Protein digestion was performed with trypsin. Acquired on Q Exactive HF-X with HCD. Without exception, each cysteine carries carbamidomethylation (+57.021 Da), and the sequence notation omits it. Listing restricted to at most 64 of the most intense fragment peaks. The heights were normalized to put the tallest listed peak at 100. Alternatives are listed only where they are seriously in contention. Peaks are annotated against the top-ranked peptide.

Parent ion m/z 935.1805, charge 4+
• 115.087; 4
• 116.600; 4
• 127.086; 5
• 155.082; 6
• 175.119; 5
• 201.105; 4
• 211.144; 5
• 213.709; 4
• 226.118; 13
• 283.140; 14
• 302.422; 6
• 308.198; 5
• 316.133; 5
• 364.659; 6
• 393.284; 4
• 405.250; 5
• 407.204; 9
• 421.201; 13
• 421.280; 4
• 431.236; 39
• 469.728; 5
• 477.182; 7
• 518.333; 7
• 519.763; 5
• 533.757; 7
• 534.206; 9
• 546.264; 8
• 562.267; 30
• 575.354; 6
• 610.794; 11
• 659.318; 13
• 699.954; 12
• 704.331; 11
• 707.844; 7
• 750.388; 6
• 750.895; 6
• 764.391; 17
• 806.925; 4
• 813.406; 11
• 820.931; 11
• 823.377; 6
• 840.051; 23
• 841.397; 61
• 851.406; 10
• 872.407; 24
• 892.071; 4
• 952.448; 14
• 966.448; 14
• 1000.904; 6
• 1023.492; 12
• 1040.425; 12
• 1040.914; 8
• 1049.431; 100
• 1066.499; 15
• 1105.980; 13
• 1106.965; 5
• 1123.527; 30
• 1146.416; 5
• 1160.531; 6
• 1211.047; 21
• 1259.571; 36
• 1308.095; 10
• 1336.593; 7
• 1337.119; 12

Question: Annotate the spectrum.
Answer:
127.09  int. GP-CO
155.08  int. GP
175.12  y1+
211.14  int. PL
226.12  int. PQ
283.14  int. PQG
308.20  int. PPL
316.13  b6++
364.66  b7++
405.25  int. PPLP
421.20  b8++
421.28  int. PPLL
431.24  y4+
469.73  b9++
477.18  b4+
518.33  int. PPPLL
533.76  b10++
534.21  b5+
546.26  y5+
562.27  b11++
610.79  b12++
659.32  b13++
699.95  y19+++
704.33  y7+
707.84  b14++
764.39  b15++
813.41  a8+
820.93  b16++
823.38  b8-H2O+
840.05  y23+++
841.40  b8+
851.41  y8+
872.41  y24+++
952.45  y9+
966.45  y27+++
1000.90  y18++
1023.49  y10+
1040.43  y19-H2O++
1040.91  y19-NH3++
1049.43  y19++
1066.50  b10+
1105.98  y20++
1123.53  b11+
1160.53  y11+
1211.05  y22++
1259.57  y23++
1308.10  y24++
1336.59  y25++

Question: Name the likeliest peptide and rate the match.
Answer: DHSHGPPLPQGPPPLLPMSCSSCQHATFGTN(deam)GAQR
Confidence: 98%

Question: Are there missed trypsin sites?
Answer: Missed sites: 0.

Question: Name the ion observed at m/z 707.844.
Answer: m/z 707.844 is labelled b14++, which refers to the first 14 residues (DHSHGPPLPQGPPP), charge 2+.

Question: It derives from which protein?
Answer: Histidine-rich glycoprotein (HRG, P04196), residues 305 to 339.

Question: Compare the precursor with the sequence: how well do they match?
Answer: Since the calculated m/z is 935.1806, the error works out to -0.1 ppm.